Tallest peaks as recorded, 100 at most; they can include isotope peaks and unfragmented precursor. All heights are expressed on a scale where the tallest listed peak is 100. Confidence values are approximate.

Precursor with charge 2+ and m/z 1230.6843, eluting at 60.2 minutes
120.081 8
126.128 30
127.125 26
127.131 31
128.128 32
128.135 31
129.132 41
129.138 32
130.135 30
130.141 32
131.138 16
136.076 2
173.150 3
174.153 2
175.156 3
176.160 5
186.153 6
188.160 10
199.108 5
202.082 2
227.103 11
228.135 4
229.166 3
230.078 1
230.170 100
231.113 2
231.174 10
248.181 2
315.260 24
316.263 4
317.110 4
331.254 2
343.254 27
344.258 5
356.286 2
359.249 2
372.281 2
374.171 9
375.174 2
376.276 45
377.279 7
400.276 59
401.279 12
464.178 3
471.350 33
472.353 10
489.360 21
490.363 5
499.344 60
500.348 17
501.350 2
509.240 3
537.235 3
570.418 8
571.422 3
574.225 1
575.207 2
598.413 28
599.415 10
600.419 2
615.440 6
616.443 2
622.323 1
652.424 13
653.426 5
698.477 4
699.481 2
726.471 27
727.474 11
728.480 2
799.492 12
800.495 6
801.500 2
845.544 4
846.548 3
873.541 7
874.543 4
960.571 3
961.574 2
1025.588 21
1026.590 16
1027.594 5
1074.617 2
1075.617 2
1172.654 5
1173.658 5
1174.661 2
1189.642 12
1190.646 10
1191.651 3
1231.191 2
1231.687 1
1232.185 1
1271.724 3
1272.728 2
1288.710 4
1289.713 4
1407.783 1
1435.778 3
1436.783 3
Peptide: [+229.1629]-IGVVQFSNDVFPEFYLK[+229.1629]
Est. probability: 99%
Other contenders: none
Modifications: a TMT 6/10/11-plex tag on the N-terminus and a TMT 6/10/11-plex tag on K17; Formula: C113[13C]8H180N22[15N]2O30; Precursor mass error: +1.4 ppm; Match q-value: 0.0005; Protein: Collagen alpha-3(VI) chain (Col6a3, E9PWQ3); Protein's organism: Mus musculus
Fragment ions: 120.081: F immonium; 126.128: tag reporter; 127.125: tag reporter; 127.131: tag reporter; 128.128: tag reporter; 128.135: tag reporter; 129.132: tag reporter; 129.138: tag reporter; 130.135: tag reporter; 130.141: tag reporter; 131.138: tag reporter; 136.076: Y immonium; 199.108: int PE-CO; 202.082: int SN; 227.103: int PE; 228.135: int VQ; 230.078: int ND; 230.170: tag ion; 231.174: tag ion isotope; 315.260: a1+; 316.263: a1+ isotope; 317.110: int SND; 343.254: b1+; 344.258: b1+ isotope; 359.249: y1-NH3+; 372.281: a2+; 374.171: int FPE; 375.174: int FPE isotope; 376.276: y1+; 377.279: y1+ isotope; 400.276: b2+; 401.279: b2+ isotope; 464.178: int FSND; 471.350: a3+; 472.353: a3+ isotope; 489.360: y2+; 490.363: y2+ isotope; 499.344: b3+; 500.348: b3+ isotope; 501.350: b3+ 2nd isotope; 537.235: int PEFY; 570.418: a4+; 571.422: a4+ isotope; 598.413: b4+; 599.415: b4+ isotope; 600.419: b4+ 2nd isotope; 652.424: y3+; 653.426: y3+ isotope; 698.477: a5+; 699.481: a5+ isotope; 726.471: b5+; 727.474: b5+ isotope; 728.480: b5+ 2nd isotope; 799.492: y4+; 800.495: y4+ isotope; 801.500: y4+ 2nd isotope; 845.544: a6+; 846.548: a6+ isotope; 873.541: b6+; 874.543: b6+ isotope; 960.571: b7+; 961.574: b7+ isotope; 1025.588: y6+; 1026.590: y6+ isotope; 1027.594: y6+ 2nd isotope; 1074.617: b8+; 1075.617: b8+ isotope; 1172.654: y7+; 1173.658: y7+ isotope; 1174.661: y7+ 2nd isotope; 1189.642: b9+; 1190.646: b9+ isotope; 1191.651: b9+ 2nd isotope; 1271.724: y8+; 1272.728: y8+ isotope; 1288.710: b10+; 1289.713: b10+ isotope; 1407.783: a11+; 1435.778: b11+; 1436.783: b11+ isotope

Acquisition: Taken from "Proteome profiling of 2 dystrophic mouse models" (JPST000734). The origin of the sample is Mus musculus. Sample details: strain: C57BL/6 background; material: tibialis anterior muscle; health: mixed: healthy and Duchenne muscular dystrophy models; multiplexed genotypes: wild type, mdx, mdx52 (3 mice each); fraction: IEF fraction 45. Proteolysis was carried out with trypsin. Precursors were fragmented using HCD; instrument: Q Exactive.